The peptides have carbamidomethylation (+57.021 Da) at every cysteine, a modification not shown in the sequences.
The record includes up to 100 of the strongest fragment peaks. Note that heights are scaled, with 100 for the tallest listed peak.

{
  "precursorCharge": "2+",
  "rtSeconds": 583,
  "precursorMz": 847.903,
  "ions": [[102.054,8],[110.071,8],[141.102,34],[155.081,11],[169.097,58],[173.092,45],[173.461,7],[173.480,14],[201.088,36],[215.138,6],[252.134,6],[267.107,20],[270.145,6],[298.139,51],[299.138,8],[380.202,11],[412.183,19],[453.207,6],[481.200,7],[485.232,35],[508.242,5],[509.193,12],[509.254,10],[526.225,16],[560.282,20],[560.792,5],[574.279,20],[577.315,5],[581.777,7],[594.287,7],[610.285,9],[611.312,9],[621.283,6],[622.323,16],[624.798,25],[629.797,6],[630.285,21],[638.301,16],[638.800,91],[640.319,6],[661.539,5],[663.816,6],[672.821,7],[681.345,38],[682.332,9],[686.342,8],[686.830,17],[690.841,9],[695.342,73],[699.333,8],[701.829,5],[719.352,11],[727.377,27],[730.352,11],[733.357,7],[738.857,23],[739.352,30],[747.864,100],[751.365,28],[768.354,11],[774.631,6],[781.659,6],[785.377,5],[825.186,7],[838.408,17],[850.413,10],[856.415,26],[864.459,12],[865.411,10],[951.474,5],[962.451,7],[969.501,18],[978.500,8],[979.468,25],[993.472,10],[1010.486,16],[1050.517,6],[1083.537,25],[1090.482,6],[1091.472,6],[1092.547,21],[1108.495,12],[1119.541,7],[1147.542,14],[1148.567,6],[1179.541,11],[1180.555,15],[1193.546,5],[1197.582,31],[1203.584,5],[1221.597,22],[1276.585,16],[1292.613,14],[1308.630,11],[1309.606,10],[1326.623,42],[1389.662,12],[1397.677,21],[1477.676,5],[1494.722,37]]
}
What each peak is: 102.05 imm E; 110.07 imm H; 173.09 a2; 201.09 b2; 270.15 a3; 298.14 b3; 412.18 int. PAEN; 485.23 y4; 526.23 int. PAENN; 663.82 y10^2+; 699.33 y11^2+; 727.38 y5; 738.86 y12-18^2+; 739.35 y12-17^2+; 747.86 y12^2+; 838.41 y6-18; 856.42 y6; 951.47 y7-18; 969.50 y7; 1083.54 y8; 1180.56 y9-17; 1193.55 b10-17; 1197.58 y9; 1308.63 y10-18; 1309.61 y10-17; 1326.62 y10; 1397.68 y11; 1477.68 y12-17; 1494.72 y12
First choice: AEPAENNLEK[+114.0429]HELS, probability 99%
PTMs: a diglycine remnant of ubiquitin on K10
Intensity explained: 40%
Bond coverage: 9 of 13
From protein: Aquaporin-9 (Aqp9, Q9JJJ3)
Location: 279-292
Observed mass: 1693.791 Da
Cleavage: one end was not made by the enzyme
Residues whose order the peaks leave open: A1-E2, H11-S14

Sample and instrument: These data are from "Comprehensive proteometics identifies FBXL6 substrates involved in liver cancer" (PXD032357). Organism: Mus musculus. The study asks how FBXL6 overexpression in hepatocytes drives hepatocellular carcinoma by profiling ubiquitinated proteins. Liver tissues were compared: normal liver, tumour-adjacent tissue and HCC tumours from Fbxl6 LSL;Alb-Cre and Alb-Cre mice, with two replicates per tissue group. Sample details: material: liver tissue; health: tumour-adjacent tissue. The proteins underwent trypsin digestion. Acquisition: HCD on Orbitrap Fusion.